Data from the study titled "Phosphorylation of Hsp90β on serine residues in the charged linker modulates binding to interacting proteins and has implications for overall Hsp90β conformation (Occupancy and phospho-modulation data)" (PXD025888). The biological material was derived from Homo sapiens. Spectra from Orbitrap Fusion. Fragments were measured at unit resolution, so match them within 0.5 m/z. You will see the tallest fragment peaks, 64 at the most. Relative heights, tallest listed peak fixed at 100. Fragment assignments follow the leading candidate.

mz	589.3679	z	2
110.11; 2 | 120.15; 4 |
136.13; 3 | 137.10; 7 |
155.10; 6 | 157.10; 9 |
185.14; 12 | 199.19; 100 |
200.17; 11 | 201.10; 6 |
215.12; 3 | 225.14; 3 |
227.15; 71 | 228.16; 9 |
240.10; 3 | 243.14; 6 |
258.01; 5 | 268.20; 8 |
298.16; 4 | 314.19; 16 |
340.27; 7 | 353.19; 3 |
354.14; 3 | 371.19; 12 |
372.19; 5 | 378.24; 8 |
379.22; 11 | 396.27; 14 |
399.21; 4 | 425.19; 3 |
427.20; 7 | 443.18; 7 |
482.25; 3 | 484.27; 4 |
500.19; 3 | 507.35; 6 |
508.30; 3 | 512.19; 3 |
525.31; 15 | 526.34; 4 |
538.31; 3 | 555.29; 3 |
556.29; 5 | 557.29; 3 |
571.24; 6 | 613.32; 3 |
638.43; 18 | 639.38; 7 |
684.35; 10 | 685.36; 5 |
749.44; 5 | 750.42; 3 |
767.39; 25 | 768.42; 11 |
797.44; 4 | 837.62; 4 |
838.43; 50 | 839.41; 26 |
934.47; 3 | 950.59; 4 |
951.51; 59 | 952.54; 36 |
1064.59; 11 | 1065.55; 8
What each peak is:
a2: 199.19
b2: 227.15
y8: 951.51
y7: 838.43
y8 isotope: 952.54
y7 isotope: 839.41
y6: 767.39
y5: 638.43
y4: 525.31
y3: 396.27
y3-NH3: 379.22
y6 isotope: 768.42
y9: 1064.59
y9 isotope: 1065.55
y3-H2O: 378.24
y2: 268.20
b3: 340.27
y5 isotope: 639.38
y1-H2O: 137.10
y4-H2O: 507.35
y1: 155.10
y6-H2O: 749.44
y4 isotope: 526.34
y8-NH3: 934.47
Assignment: ILLAELEQLK[Label:13C(6)15N(2)]
Posterior probability: 0.99
Calculated mass: 1176.7209 Da | Error: +0.3 ppm | Bond coverage: 9 of 9 | Protein's organism: Homo sapiens | Stretches of unproven order: none